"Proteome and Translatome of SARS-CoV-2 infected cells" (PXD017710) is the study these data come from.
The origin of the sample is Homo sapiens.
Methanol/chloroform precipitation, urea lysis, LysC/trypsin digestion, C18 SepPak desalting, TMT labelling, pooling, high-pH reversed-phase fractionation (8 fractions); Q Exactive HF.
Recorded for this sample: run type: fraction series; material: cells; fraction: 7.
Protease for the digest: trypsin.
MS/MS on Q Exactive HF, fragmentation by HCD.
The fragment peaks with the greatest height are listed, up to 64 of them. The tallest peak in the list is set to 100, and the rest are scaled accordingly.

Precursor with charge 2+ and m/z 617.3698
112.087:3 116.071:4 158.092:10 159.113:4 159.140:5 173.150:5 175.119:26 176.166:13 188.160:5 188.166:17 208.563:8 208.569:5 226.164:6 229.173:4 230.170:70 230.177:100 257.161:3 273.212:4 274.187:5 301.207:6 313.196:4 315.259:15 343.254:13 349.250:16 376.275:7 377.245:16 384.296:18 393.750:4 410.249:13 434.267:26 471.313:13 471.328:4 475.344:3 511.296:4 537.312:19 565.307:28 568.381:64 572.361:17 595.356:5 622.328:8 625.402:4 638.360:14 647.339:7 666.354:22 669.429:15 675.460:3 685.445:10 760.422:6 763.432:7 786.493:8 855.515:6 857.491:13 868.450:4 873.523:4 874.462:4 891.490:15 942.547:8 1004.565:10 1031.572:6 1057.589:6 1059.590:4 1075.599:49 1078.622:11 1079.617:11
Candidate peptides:
1. (tmt)-IQTLTSSVR [99%]
Modifications: a TMT 6/10/11-plex tag on the N-terminus | Molecular formula: C50[13C]4H97N14[15N]O17 | Error: -3.3 ppm | Intensity explained: 28% | Bonds covered: 8 of 8 | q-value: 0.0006 | Source protein: NADPH--cytochrome P450 reductase (POR, P16435) | Protein's organism: Homo sapiens | Precursor neutral mass: 1232.725 Da
Labelled peaks: 112.087 is R-NH3 immonium; 158.092 is y1-NH3; 175.119 is y1; 230.170 is whole tag; 257.161 is y2-NH3; 274.187 is y2; 315.259 is a1; 343.254 is b1; 471.313 is b2; 572.361 is b3; 685.445 is b4; 763.432 is y7; 786.493 is b5; 855.515 is b6-H2O; 873.523 is b6; 874.462 is y8-NH3; 891.490 is y8; 942.547 is b7-H2O